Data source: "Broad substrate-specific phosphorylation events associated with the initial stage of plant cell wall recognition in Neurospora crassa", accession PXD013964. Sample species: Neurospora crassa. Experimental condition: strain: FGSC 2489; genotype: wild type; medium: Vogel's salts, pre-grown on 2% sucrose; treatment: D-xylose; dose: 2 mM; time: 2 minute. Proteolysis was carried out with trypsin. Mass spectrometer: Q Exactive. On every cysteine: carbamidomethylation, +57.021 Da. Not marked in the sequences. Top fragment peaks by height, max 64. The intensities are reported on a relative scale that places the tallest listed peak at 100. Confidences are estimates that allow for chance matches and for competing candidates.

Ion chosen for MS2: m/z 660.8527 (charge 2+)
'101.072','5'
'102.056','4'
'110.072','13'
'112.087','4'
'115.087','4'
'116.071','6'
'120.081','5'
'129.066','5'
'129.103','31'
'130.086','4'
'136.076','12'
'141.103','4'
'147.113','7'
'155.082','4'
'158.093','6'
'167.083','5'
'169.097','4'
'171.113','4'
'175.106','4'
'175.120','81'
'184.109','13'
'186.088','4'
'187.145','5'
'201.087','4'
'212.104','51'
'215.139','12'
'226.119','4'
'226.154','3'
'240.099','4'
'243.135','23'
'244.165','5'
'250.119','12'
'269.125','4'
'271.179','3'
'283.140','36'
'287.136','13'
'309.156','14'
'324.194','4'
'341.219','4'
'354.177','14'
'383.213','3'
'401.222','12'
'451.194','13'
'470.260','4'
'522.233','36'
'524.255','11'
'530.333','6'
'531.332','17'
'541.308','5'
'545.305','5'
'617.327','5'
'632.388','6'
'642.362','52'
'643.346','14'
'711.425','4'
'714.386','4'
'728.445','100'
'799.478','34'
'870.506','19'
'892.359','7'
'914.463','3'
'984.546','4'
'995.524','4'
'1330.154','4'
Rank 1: [Gln->pyro-Glu]-QQPNAAPTGGLKR
Chance of being right: 0.99
Other candidates: none close
Mods: cyclisation to pyroglutamate on the N-terminus
Elemental formula: C56H93N19O18
Bonds covered: 7 of 12
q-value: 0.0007
Organism: Neurospora crassa
Observed mass: 1319.691 Da
Peaks accounted for:
'101.072','5' "immonium Q"
'102.056','4' "?"
'110.072','13' "?"
'112.087','4' "immonium R-NH3"
'115.087','4' "?"
'116.071','6' "?"
'120.081','5' "?"
'129.066','5' "?"
'129.103','31' "?"
'130.086','4' "?"
'136.076','12' "?"
'141.103','4' "int AP-CO"
'147.113','7' "?"
'155.082','4' "?"
'158.093','6' "y1-NH3"
'167.083','5' "?"
'169.097','4' "int AP"
'171.113','4' "int GL"
'175.106','4' "?"
'175.120','81' "y1"
'184.109','13' "?"
'186.088','4' "int NA"
'187.145','5' "?"
'201.087','4' "?"
'212.104','51' "a2"
'215.139','12' "?"
'226.119','4' "int QP"
'226.154','3' "?"
'240.099','4' "b2"
'243.135','23' "?"
'244.165','5' "?"
'250.119','12' "?"
'269.125','4' "?"
'271.179','3' "?"
'283.140','36' "int PNA"
'287.136','13' "?"
'309.156','14' "a3"
'324.194','4' "?"
'341.219','4' "?"
'354.177','14' "int PNAA"
'383.213','3' "?"
'401.222','12' "?"
'451.194','13' "b4"
'470.260','4' "?"
'522.233','36' "b5"
'524.255','11' "?"
'530.333','6' "y5"
'531.332','17' "?"
'541.308','5' "y11^2"
'545.305','5' "?"
'617.327','5' "?"
'632.388','6' "?"
'642.362','52' "?"
'643.346','14' "?"
'711.425','4' "y7-NH3"
'714.386','4' "?"
'728.445','100' "y7"
'799.478','34' "y8"
'870.506','19' "y9"
'892.359','7' "?"
'914.463','3' "?"
'984.546','4' "y10"
'995.524','4' "?"
'1330.154','4' "?"